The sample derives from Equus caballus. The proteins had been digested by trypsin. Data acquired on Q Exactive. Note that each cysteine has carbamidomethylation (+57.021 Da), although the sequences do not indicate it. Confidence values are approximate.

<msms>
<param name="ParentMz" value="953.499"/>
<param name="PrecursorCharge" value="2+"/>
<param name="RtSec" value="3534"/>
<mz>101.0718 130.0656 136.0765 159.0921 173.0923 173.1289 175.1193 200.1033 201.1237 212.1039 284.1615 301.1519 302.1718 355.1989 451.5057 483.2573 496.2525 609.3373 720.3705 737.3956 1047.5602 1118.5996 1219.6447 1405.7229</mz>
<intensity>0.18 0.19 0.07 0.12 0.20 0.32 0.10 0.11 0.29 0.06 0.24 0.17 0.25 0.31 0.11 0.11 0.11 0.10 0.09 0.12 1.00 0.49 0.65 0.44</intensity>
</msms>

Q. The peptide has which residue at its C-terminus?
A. R, arginine.

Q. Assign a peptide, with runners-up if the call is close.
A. SLTAQWTAPNVQLTGYR (secure, 99%)

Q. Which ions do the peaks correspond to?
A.
101.0718	Q immonium
136.0765	Y immonium
159.0921	W immonium
173.0923	TA internal
173.1289	a_2
175.1193	y_1
200.1033	AQ internal
201.1237	b_2
212.1039	PN internal
284.1615	b_3-H2O
301.1519	TAQ internal
302.1718	b_3
355.1989	b_4-H2O
483.2573	b_5-H2O
496.2525	y_4
609.3373	y_5
720.3705	y_6-NH3
737.3956	y_6
1047.5602	y_9
1118.5996	y_10
1219.6447	y_11
1405.7229	y_12

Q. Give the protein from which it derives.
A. Fibronectin (FN1, Q28377), residues 1828 to 1844.

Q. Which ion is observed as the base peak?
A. It is y_9 at m/z 1047.5602: the last 9 residues (PNVQLTGYR), charge 1+.